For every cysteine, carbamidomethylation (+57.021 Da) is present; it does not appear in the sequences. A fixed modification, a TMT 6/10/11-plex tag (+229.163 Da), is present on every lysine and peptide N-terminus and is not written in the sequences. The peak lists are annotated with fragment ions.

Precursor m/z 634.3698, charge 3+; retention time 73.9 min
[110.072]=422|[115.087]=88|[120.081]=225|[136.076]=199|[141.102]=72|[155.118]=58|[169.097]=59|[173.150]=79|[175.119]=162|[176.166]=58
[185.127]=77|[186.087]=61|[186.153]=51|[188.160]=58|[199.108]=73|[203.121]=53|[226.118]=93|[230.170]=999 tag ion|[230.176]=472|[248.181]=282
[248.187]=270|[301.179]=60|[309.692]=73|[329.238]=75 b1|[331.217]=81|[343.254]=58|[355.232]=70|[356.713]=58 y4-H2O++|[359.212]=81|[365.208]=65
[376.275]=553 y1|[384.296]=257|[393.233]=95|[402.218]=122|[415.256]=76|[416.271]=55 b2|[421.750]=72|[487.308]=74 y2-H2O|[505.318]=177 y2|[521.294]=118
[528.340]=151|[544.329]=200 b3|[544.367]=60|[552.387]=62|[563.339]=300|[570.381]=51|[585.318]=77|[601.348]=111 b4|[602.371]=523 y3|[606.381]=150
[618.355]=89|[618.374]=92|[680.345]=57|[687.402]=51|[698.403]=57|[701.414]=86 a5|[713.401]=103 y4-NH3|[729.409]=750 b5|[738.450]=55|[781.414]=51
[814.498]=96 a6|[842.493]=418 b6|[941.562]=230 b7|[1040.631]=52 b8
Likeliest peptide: VSQGQLVVMQPEK (almost certain)
Modified residues: only the fixed ones; Elemental formula: C78[13C]8H147N19[15N]2O24S; Calculated monoisotopic mass: 1900.0858 Da; Stretches of unproven order: M9-Q10

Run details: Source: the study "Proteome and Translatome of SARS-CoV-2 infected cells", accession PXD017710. Sample from Homo sapiens. Proteins were cut into peptides with trypsin. Fragmentation: HCD; instrument: Q Exactive HF.